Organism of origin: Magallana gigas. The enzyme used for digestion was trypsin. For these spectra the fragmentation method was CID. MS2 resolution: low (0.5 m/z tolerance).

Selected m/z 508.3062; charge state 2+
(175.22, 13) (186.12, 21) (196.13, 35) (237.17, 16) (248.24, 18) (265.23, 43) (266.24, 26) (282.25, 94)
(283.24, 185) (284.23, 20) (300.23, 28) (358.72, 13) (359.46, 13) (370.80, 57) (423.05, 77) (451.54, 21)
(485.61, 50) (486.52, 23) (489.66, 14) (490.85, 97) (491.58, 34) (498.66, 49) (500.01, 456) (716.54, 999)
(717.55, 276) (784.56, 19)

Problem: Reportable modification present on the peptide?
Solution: No, nothing to report.

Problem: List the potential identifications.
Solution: NGKPLFIAR, 99%

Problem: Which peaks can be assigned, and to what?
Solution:
175.22: y1+
282.25: b3-H2O+
283.24: b3-NH3+
300.23: b3+
423.05: y7++
451.54: y8++
716.54: y6+
717.55: y6+ isotope

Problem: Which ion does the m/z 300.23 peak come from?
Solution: The peak at m/z 300.23 is b3+: the first 3 residues (NGK), charge 1+.

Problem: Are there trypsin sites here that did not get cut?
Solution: Missed cleavages: none.